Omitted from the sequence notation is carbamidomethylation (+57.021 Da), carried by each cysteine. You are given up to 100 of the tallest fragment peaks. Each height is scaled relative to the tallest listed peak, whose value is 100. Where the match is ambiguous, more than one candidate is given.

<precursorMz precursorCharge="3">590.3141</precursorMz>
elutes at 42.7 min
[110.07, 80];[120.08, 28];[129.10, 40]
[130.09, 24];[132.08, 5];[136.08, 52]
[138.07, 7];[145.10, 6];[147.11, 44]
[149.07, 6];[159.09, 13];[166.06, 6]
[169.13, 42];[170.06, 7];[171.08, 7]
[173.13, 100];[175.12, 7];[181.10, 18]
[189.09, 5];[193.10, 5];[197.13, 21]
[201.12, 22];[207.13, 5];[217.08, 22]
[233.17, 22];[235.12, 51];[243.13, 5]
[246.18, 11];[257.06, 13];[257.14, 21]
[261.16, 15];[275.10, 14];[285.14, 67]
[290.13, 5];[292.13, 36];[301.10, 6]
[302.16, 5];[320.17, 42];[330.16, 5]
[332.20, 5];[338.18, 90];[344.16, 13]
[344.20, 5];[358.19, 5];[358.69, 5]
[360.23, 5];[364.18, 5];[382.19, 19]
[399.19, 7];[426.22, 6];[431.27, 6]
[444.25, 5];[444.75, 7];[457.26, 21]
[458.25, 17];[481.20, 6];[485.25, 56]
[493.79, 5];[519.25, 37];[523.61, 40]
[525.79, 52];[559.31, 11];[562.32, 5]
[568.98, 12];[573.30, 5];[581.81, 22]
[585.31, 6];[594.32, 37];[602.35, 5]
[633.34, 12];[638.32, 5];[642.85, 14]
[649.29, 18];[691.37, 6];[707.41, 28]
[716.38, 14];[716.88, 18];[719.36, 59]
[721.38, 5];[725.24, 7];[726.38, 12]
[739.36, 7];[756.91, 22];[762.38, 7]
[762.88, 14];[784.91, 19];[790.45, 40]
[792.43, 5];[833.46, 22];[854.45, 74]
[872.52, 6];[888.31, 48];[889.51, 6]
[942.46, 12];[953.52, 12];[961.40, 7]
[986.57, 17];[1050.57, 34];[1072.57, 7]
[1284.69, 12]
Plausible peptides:
- SLHFPHPVM(ox)IYANVK (almost certain)
Formula: C83H125N21O20S; Precursor mass error: +4.2 ppm; Explained intensity: 71%; Precursor neutral mass: 1767.920 Da
Fragment ions:
- 110.07: imm(H)
- 120.08: imm(F)
- 129.10: y1-18
- 130.09: y1-17
- 136.08: imm(Y)
- 147.11: y1
- 169.13: internal PV-28
- 173.13: a2
- 197.13: internal PV
- 201.12: b2
- 207.13: internal PH-28
- 235.12: internal PH
- 246.18: y2
- 257.14: internal HF-28
- 285.14: internal HF
- 320.17: b3-18
- 338.18: b3
- 360.23: y3
- 382.19: internal HFP
- 431.27: y4
- 457.26: a4
- 458.25: b8^2
- 485.25: b4
- 493.79: y9-64^2
- 519.25: internal HFPH
- 523.61: y13^3
- 525.79: y9^2
- 568.98: parent-64^3
- 594.32: y5
- 642.85: y11^2
- 691.37: a6
- 707.41: y6
- 716.38: y12^2
- 716.88: y12^2+i
- 719.36: b6
- 762.38: b13^2
- 784.91: y13^2
- 790.45: y7-64
- 854.45: y7
- 953.52: y8
- 986.57: y9-64
- 1050.57: y9
- 1284.69: y11

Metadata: The sample was sourced from Homo sapiens. Note that fragmentation was by HCD.